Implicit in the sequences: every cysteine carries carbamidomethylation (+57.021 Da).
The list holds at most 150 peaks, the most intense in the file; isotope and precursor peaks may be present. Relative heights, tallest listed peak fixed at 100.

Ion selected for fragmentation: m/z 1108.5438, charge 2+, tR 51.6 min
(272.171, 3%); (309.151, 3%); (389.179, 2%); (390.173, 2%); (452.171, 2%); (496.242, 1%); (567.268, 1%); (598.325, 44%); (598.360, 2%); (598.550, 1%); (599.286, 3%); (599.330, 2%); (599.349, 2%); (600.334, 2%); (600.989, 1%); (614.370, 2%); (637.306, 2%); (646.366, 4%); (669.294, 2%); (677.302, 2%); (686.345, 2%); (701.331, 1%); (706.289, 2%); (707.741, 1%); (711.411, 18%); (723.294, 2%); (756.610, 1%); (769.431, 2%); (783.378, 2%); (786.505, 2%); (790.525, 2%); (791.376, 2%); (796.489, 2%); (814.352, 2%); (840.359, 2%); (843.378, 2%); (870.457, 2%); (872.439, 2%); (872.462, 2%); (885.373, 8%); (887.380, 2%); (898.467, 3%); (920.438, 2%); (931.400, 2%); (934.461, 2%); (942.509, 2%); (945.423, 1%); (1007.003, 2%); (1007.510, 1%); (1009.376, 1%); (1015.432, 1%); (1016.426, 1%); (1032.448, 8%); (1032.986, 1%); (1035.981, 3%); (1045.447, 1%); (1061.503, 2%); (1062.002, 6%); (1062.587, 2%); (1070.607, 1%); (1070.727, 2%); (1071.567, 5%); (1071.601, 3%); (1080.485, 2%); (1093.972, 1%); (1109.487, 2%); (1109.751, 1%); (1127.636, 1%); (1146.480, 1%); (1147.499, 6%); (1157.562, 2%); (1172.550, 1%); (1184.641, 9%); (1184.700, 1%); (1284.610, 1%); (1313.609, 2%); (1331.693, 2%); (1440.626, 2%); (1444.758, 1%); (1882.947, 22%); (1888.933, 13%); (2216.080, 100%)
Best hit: GFEPYQYFGGPYVIPTQPR
Assignment confidence: very likely, 90%
Elemental formula: C107H146N24O28
Theoretical neutral mass: 2215.0738 Da
Matched intensity: 60%
Cleavages seen: 8 of 18
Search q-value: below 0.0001
Neutral mass: 2215.073 Da
Identified fragments:
  272.17 y(2) +PR
  598.33 y(5) +PTQ
  711.41 y(6) +I
  1070.61 y(9) +PYV
  1127.64 y(10) +G
  1184.64 y(11) +G
  1331.69 y(12) +F
  1882.95 y(16)
  885.37 b(7)
  1032.45 b(8) +F
  1146.48 b(10) +GG
  1015.43 b(8)-NH3
  2216.08 p
  389.18 int. PYQ
  1016.43 b(8)-NH3 iso1

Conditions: In terms of species, the sample is from Caulobacter vibrioides NA1000. Experimental condition: strain: NA1000; medium: PYE. Peptides were generated by digestion with trypsin. Data acquired on timsTOF Pro.